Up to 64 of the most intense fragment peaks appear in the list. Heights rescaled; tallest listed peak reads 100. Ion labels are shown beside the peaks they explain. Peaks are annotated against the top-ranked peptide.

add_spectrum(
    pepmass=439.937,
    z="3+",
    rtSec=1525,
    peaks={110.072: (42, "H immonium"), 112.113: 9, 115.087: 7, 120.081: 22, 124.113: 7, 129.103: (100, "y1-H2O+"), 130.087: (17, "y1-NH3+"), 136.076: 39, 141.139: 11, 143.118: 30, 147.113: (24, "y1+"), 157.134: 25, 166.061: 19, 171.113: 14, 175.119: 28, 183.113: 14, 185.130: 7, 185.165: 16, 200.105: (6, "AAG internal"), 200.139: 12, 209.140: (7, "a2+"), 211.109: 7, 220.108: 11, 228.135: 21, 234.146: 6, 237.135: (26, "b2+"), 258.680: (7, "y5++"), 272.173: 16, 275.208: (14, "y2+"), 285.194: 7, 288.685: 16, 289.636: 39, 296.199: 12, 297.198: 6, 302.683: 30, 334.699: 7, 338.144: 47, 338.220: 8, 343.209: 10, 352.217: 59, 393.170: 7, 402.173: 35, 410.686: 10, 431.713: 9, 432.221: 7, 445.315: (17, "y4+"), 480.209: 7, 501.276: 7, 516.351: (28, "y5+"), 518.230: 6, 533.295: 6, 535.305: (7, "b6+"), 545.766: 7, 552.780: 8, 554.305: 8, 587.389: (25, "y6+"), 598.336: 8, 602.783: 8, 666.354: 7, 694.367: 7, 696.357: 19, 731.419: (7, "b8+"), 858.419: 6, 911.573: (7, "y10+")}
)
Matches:
1. VHGLAGT[-18.0106]LAAGLKK (confidence 85%)
Share of listed intensity explained: 31%
Backbone bonds with an ion: 8 of 13
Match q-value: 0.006

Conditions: Proteins were digested with trypsin. The fragments were produced by HCD.